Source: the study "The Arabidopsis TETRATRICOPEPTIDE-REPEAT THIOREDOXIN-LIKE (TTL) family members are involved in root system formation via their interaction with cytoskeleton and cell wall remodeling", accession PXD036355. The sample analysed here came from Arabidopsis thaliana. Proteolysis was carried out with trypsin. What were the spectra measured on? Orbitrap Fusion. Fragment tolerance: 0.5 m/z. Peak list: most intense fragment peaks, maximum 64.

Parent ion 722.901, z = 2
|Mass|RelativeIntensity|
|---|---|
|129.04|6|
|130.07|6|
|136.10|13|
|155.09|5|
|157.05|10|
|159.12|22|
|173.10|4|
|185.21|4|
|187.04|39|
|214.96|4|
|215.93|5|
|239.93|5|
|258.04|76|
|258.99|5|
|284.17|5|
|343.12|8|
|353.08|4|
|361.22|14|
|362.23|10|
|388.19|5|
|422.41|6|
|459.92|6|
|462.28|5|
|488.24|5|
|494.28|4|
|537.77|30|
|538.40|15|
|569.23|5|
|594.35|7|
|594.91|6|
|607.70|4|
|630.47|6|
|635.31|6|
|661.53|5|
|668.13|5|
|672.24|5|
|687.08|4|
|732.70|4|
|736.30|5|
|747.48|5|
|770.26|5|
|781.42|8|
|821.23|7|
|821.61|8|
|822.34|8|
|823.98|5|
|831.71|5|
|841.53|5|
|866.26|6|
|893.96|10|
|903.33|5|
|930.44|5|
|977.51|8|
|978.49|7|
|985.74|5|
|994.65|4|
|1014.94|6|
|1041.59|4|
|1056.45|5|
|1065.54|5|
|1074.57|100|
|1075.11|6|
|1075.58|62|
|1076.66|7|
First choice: SVALPGVSVFH(+57.02)FK
Certainty: likely
Fragment assignments: 488.24 (y_3 +H(+57.02)FK), 635.31 (y_4 +F), 977.51 (y_8), 1074.57 (y_9 +P), 537.77 (y_9²⁺), 594.35 (y_10²⁺ +L), 187.04 (b_2 +SV), 258.04 (b_3 +A), 129.04 (y_1-H2O), 130.07 (y_1-NH3), 1056.45 (y_9-H2O), 159.12 (a_2), 343.12 (a_4)